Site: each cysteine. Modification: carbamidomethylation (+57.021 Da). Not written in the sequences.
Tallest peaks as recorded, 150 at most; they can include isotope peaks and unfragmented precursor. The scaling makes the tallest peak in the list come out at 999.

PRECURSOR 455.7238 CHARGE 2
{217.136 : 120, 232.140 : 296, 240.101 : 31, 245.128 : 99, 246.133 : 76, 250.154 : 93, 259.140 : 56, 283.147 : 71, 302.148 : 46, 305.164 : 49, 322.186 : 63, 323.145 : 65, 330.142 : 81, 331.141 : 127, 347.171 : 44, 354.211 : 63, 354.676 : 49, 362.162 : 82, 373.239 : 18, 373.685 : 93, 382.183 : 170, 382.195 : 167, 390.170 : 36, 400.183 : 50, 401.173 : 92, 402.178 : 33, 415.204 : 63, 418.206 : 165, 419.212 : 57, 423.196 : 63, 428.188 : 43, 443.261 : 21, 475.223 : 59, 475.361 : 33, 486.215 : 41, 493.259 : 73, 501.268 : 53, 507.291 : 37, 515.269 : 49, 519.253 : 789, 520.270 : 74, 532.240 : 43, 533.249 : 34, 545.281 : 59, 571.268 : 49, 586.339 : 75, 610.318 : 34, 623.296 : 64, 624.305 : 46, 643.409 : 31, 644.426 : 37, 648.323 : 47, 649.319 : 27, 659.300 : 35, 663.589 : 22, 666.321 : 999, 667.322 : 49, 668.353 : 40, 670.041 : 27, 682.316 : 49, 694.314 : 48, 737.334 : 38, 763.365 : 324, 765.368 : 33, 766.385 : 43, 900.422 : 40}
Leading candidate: FPFTAN(deam)GR
Estimated probability: 99%
Elemental formula: C42H59N11O12; Theoretical neutral mass: 909.4345 Da; Explained intensity: 55%; Backbone bonds with an ion: 6 of 7; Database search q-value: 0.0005; Protein: Dihydrolipoyl dehydrogenase (lpdA-2, Q57AY0); Protein positions: 380-387; Measured neutral mass: 909.433 Da; Residues the ladder does not order: G7-R8
Labelled peaks:
232.140  y2 +GR
347.171  y3 +N(deam)
418.206  y4 +A
519.253  y5 +T
666.321  y6 +F
763.365  y7 +P
382.195  y7 2+
245.128  b2 +FP
330.142  y3-NH3
401.173  y4-NH3
217.136  a2
532.240  internal PFTAN(deam)
402.178  y4-NH3 13C
419.212  y4 13C
667.322  y6 13C

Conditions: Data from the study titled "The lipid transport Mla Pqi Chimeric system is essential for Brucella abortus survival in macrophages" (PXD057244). Sample species: Brucella abortus. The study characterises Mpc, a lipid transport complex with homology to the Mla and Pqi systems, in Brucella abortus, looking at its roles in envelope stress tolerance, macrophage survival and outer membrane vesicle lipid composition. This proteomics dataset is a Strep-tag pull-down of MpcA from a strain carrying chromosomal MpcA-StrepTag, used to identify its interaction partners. For digestion, trypsin was used. The instrument in this experiment was timsTOF Pro.